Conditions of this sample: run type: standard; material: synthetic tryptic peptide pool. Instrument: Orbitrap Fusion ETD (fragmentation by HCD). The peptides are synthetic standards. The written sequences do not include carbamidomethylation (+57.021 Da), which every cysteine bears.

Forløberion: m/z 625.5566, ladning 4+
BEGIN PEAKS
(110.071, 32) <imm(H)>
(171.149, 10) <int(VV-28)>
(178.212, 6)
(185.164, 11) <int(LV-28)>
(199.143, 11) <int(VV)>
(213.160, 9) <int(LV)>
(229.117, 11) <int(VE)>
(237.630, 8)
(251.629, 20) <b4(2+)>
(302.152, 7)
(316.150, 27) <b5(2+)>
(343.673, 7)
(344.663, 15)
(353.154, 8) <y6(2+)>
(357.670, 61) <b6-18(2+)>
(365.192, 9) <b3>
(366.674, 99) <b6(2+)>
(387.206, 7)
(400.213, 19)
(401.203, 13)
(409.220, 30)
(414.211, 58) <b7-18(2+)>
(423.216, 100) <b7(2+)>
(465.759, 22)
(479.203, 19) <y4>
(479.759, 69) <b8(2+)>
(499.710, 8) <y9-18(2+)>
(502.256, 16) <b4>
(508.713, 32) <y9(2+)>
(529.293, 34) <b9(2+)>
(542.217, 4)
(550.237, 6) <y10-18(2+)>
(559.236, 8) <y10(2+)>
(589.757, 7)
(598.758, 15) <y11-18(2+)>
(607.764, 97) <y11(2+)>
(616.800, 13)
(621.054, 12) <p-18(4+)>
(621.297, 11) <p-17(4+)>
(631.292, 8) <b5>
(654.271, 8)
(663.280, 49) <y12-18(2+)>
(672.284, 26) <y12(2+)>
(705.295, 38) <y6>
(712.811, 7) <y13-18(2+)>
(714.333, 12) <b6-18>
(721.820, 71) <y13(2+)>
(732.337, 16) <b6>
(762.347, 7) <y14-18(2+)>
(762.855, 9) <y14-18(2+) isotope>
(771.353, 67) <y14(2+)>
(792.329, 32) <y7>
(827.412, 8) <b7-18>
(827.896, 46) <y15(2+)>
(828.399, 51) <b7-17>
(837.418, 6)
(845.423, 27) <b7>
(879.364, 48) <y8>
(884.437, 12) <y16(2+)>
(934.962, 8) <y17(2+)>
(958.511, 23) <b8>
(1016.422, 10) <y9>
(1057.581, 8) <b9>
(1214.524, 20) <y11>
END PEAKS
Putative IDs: {"HQVHETLLVVEPTHSSPEGSCR": "99%"}
Modifications: only the fixed ones
Molecular formula: C105H167N33O36S
Monoisotopic mass: 2498.1972 Da
Error: +0.0 ppm
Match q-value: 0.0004
Neutral mass: 2498.197 Da
Order not fixed by the main ion series: H1-V3, P17-E18, G19-R22